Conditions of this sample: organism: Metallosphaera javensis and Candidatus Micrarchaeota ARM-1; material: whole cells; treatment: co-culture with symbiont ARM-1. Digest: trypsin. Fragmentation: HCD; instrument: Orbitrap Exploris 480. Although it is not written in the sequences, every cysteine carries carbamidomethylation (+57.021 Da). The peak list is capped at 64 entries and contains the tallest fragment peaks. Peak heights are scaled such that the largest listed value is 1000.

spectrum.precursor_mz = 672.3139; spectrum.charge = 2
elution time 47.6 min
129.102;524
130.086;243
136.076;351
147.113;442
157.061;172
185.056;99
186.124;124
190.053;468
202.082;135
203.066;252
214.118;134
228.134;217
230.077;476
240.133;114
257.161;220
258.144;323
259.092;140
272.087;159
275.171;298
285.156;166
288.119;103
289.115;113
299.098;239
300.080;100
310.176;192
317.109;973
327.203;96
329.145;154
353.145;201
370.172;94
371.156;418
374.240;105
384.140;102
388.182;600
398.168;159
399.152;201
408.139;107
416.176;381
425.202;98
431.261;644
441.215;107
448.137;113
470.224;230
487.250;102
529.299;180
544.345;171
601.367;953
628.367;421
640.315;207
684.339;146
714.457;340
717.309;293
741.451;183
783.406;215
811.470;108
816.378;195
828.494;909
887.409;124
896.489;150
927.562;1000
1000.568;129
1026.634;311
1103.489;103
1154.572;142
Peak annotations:
- y1+, 147.11
- y3+, 441.22
- y5+, 684.34
- y6+, 783.41
- y7+, 896.49
- y9+, 1154.57
- b1+, 190.05
- b3+, 448.14
- y1-H2O+, 129.10
- y1-NH3+, 130.09
- b3-CH4SO+, 384.14
- prec-CH4SO++, 640.32
- immonium Y, 136.08
Top candidate: [+42.0106]-M[+15.9949]EEIVKDYMK
Chance of being right: 90%
Calculated mass: 1342.6149 Da | Cleavages seen: 6 of 9 | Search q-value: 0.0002 | Measured neutral mass: 1342.613 Da | Order taken from the database: K6-D7, Y8-M9